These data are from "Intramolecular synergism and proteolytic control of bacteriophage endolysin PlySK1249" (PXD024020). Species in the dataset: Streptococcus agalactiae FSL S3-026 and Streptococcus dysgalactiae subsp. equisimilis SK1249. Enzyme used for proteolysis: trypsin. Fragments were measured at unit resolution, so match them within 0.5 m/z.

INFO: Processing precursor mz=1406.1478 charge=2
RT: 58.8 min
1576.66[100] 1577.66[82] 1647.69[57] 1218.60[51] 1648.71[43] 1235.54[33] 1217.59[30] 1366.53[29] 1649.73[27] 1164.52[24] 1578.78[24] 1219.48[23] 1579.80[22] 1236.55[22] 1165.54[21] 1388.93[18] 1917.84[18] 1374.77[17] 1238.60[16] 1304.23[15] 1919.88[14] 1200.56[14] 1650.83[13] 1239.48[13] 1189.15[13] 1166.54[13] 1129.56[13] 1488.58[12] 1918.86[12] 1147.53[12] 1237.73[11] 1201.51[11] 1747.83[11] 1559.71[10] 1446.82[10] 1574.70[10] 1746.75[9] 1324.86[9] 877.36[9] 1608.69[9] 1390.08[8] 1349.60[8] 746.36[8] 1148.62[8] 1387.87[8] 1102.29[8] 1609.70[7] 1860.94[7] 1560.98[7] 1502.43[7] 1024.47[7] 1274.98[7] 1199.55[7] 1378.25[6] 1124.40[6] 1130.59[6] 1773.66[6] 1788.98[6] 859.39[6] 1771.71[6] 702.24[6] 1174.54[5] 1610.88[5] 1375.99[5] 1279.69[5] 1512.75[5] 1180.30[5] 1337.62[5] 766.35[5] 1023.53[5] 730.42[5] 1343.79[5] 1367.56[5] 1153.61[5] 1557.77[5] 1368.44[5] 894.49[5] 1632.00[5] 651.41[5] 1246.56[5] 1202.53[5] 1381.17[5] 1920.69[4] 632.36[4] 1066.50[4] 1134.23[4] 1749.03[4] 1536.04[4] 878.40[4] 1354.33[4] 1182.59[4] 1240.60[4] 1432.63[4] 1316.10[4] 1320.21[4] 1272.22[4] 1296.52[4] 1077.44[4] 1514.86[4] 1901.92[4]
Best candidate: ATFDNTIMGNVAPIQSQEQDSNGM[Oxidation]VK (99%)
Mods: oxidation on M24
Calculated mass: 2810.2851 Da
Intensity explained: 57%
Backbone bonds with an ion: 12 of 25
Taxon: Streptococcus agalactiae
Explained peaks: 651.41 is y6, 746.36 is b7-NH3, 766.35 is y7, 877.36 is b8-NH3 or y8-NH3, 1023.53 is y9, 1147.53 is b11-NH3, 1148.62 is b11-NH3 M+1, 1164.52 is b11, 1165.54 is b11 M+1, 1189.15 is y22++, 1217.59 is b12-H2O, 1218.60 is b12-NH3, 1219.48 is b12-NH3 M+1, 1235.54 is b12, 1236.55 is b12 M+1, 1238.60 is y11, 1239.48 is y11 M+1, 1246.56 is y23++, 1320.21 is y24++, 1349.60 is y12-NH3, 1366.53 is y12, 1367.56 is y12 M+1, 1559.71 is y14-NH3, 1576.66 is y14, 1577.66 is y14 M+1, 1647.69 is y15, 1648.71 is y15 M+1, 1746.75 is y16, 1747.83 is y16 M+1, 1771.71 is b17-NH3, 1860.94 is y17, 1917.84 is y18 or b18